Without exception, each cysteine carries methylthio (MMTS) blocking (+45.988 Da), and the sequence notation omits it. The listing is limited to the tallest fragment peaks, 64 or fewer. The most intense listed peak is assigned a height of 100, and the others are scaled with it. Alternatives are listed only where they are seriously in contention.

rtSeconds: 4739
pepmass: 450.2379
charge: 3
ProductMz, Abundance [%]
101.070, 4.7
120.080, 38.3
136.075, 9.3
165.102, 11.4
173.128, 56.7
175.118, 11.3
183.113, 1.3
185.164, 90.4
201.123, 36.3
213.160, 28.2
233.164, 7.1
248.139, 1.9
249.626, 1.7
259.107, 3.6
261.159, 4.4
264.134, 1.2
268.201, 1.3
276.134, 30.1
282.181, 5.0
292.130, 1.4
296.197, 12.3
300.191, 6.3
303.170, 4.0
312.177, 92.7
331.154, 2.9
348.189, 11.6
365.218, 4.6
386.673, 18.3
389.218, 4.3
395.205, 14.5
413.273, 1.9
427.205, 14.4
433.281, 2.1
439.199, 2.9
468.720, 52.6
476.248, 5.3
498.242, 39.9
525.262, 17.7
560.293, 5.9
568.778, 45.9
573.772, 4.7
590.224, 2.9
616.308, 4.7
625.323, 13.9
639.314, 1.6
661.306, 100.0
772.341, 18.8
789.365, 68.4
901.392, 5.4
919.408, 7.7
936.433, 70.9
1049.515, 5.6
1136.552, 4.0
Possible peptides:
#1 VLSLFQYADHR (prob. 99%)
Modifications: none
Chemical formula: C62H93N17O17
Monoisotopic mass: 1347.6935 Da
Precursor error: -1.2 ppm
Intensity explained: 93%
Bond coverage: 10 of 10
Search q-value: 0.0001
Order not fixed by the main ion series: none
Interpreted peaks: Imm-Q (101.070), Imm-F (120.080), Imm-Y (136.075), int. LS-CO (173.128), y1 (175.118), int. LS-H2O (183.113), a2 (185.164), int. LS (201.123), b2 (213.160), int. LF-CO (233.164), int. FQ-CO (248.139), y4 2+ (249.626), int. LF (261.159), int. QY-CO (264.134), int. FQ (276.134), b3-H2O (282.181), int. QY (292.130), b3 (300.191), y2 (312.177), y5 2+ (331.154), int. SLF (348.189), y6-NH3 2+ (386.673), int. LFQ (389.218), b4 (413.273), y3 (427.205), int. FQY (439.199), y7 2+ (468.720), int. SLFQ (476.248), y4 (498.242), y8 2+ (525.262), y9 2+ (568.778), y10-H2O 2+ (616.308), y10 2+ (625.323), y5 (661.306), y6-NH3 (772.341), y6 (789.365), y7-NH3 (919.408), y7 (936.433), y8 (1049.515), y9 (1136.552)

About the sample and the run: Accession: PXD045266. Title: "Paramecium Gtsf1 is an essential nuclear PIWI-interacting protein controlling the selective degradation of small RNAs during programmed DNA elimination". Taxon: Paramecium triaurelia. Recorded for this sample: strain: 51; material: whole cells; time: about 1.5 h before onset of autogamy; extract: anti-FLAG immunoprecipitation. Enzyme used for proteolysis: trypsin. Instrument of acquisition: LTQ Orbitrap Elite.